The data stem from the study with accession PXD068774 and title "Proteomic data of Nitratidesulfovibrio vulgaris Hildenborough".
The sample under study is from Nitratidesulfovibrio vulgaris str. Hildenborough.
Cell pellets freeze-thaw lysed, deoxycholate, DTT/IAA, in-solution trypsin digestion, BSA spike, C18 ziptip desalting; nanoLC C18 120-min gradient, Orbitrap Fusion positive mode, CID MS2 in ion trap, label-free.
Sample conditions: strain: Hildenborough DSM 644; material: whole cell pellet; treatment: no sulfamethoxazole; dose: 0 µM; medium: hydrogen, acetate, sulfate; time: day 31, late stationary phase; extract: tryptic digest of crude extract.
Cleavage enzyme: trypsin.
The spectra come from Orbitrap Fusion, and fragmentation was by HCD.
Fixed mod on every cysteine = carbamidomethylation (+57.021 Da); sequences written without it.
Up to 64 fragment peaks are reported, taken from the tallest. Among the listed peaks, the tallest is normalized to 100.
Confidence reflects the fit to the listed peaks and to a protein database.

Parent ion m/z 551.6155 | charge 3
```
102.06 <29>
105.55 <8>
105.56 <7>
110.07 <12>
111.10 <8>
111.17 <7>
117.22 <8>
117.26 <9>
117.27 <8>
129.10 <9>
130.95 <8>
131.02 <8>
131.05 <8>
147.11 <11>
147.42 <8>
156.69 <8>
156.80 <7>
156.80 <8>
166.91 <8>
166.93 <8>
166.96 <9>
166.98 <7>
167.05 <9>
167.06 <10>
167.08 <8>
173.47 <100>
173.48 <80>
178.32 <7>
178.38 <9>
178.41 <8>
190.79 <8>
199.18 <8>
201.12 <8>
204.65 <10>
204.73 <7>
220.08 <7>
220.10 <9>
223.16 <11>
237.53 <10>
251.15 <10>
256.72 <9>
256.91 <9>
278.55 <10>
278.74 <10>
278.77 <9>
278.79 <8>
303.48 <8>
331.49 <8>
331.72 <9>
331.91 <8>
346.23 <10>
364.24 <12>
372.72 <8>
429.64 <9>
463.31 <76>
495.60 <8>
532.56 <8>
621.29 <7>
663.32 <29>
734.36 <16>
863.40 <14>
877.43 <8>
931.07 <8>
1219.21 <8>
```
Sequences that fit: {"HILVPTEEACNELK": 0.99}
Chemical formula: C71H117N19O24S
Precursor mass error: +0.4 ppm
Share of listed intensity explained: 29%
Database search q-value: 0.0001
Protein: Peptidyl-prolyl cis-trans isomerase C (ppiC, Q72C14)
Location: 8-21
Protein's organism: Nitratidesulfovibrio vulgaris
Explained peaks: imm E = 102.06 | imm H = 110.07 | y1-H2O+ = 129.10 | y1+ = 147.11 | a2+ = 223.16 | b2+ = 251.15 | b3-H2O+ = 346.23 | b3+ = 364.24 | b4+ = 463.31 | y5+ = 663.32 | y6+ = 734.36 | y7+ = 863.40